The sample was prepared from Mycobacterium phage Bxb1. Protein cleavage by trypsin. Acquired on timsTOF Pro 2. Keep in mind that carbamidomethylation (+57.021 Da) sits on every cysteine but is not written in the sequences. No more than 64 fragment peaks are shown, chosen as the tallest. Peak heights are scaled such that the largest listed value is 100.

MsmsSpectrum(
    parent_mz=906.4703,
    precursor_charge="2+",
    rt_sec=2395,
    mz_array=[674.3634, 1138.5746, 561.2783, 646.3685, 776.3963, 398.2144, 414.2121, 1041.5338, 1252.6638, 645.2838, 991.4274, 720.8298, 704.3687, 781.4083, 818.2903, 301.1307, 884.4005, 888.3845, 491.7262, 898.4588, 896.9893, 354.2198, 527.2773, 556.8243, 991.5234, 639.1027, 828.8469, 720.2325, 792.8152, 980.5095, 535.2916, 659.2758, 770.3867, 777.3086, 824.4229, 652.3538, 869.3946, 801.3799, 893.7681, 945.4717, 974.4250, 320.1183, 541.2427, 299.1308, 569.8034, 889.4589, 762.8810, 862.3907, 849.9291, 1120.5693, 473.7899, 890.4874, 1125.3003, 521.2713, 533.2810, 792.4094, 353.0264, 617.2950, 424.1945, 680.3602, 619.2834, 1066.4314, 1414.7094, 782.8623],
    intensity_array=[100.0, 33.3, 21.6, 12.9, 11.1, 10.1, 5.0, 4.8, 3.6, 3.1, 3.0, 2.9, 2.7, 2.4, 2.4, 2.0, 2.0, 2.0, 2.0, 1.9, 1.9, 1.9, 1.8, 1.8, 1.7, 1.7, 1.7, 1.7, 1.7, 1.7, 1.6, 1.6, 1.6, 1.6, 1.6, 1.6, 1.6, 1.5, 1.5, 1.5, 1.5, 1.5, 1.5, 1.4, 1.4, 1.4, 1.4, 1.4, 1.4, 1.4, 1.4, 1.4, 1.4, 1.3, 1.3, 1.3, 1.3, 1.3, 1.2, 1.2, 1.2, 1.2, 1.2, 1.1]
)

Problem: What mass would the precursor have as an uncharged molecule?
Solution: The expression (m/z − 1.00728) × 2 evaluates to 1810.926 Da.

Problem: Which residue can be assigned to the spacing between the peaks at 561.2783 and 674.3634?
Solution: Gap 113.0851: leucine or isoleucine (L/I), residue mass 113.0841.

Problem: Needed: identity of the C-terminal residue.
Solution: K = lysine.

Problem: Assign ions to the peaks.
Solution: 301.1307 internal HY | 398.2144 b3 | 414.2121 internal LHY | 521.2713 y9++ | 561.2783 b4 | 569.8034 y10++ | 645.2838 internal PPYTGE | 646.3685 a5 | 674.3634 b5 | 680.3602 y6 | 776.3963 y13++ | 781.4083 y7 | 824.4229 b14-H2O++ | 1041.5338 y9 | 1120.5693 y10-H2O | 1138.5746 y10 | 1414.7094 y12

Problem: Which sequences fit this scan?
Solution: {"FLHYIPPYTGEVTFK": "high, 99%"}